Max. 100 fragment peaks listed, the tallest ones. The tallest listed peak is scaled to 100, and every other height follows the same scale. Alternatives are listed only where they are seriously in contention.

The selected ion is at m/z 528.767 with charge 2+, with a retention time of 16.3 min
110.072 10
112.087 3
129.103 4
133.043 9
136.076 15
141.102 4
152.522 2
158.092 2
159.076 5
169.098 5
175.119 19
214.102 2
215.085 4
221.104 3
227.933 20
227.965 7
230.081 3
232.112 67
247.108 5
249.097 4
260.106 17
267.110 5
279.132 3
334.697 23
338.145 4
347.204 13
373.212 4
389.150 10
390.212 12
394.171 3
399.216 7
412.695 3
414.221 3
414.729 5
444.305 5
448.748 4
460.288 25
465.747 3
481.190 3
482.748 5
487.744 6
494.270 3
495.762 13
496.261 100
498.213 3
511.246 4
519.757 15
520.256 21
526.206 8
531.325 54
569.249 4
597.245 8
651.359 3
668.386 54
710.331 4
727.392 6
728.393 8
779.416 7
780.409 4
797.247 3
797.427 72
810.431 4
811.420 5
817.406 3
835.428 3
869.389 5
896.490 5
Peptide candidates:
  C(+57.02)VEHALTAR (0.99)
Chemical formula: C43H73N15O14S
Calculated monoisotopic mass: 1055.5182 Da
Bond coverage: 7 of 8
Peak identities: 175.119 = y1+ +R | 347.204 = y3+ +TA | 460.288 = y4+ +L | 531.325 = y5+ +A | 668.386 = y6+ +H | 334.697 = y6++ | 797.427 = y7+ +E | 399.216 = y7++ | 896.490 = y8+ +V | 448.748 = y8++ | 260.106 = b2+ +C(+57.02)V | 389.150 = b3+ +E | 526.206 = b4+ +H | 597.245 = b5+ +A | 710.331 = b6+ +L | 158.092 = y1-NH3+ | 651.359 = y6-NH3+ | 779.416 = y7-H2O+ | 780.409 = y7-NH3+ | 390.212 = y7-H2O++ | 133.043 = a1+ | 232.112 = a2+ | 498.213 = a4+ | 569.249 = a5+ | 519.757 = precursor-H2O++ | 520.256 = precursor-NH3++ | 249.097 = EH-H2O internal | 267.110 = EH internal | 338.145 = EHA internal | 110.072 = imm(H) | 112.087 = imm(R-NH3)

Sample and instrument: The study covers Mus musculus and Heterocephalus glaber. The sample: extract: in-gel tryptic digest. The protease here was trypsin. Instrument: Orbitrap Exploris 480; fragmentation: HCD.